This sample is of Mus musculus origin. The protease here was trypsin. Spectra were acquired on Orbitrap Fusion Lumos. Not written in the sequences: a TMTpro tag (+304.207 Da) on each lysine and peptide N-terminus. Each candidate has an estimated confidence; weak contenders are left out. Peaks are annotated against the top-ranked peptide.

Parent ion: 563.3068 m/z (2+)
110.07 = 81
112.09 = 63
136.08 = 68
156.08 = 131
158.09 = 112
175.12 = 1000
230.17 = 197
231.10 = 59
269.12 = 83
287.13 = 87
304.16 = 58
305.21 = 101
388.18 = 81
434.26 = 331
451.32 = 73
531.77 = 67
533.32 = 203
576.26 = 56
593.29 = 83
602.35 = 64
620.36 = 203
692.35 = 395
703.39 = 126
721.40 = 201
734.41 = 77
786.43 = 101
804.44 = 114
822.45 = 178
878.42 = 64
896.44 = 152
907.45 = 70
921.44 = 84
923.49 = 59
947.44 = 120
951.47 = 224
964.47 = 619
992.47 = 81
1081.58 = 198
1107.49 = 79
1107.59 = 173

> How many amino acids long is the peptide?
7 residues in total.

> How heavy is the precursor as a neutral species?
The calculation (m/z − 1.00728) × 2 returns 1124.599 Da.

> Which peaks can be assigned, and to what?
175.12 is y1 +R, 304.16 is y2 +E, 593.29 is y5 +STT, 692.35 is y6 +V, 434.26 is b1 +E, 533.32 is b2 +V, 620.36 is b3 +S, 721.40 is b4 +T, 822.45 is b5 +T, 158.09 is y1-NH3, 287.13 is y2-NH3, 388.18 is y3-NH3, 576.26 is y5-NH3, 602.35 is b3-H2O, 703.39 is b4-H2O, 804.44 is b5-H2O, 231.10 is int TE, 112.09 is imm. R-NH3, 305.21 is whole tag

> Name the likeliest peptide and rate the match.
EVSTTER (confidence 99%)

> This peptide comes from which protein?
FERM, ARHGEF and pleckstrin domain-containing protein 1 (Farp1, F8VPU2), residues 549 to 555.

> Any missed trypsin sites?
None.

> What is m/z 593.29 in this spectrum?
The ion y5 accounts for m/z 593.29: the last 5 residues (STTER), charge 1+.